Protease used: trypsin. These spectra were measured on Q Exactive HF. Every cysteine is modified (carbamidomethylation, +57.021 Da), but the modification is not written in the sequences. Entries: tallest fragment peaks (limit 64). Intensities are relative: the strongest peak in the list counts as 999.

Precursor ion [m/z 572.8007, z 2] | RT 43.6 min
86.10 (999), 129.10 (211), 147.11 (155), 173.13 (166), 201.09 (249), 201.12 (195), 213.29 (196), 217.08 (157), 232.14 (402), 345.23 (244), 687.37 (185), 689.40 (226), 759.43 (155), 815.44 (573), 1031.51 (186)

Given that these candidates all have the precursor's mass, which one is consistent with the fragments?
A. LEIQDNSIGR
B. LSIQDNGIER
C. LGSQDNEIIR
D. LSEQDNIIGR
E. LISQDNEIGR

Answer: D
b and y ions matched: 3 for A, 2 for B, 1 for C, 6 for D and 3 for E.

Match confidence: 99%
Fragment annotation:
ion	m/z
y2	232.14
y3	345.23
y6	687.37
y7	815.44
y9	1031.51
b2	201.12
a2	173.13
int(SE)	217.08
imm. L/I	86.10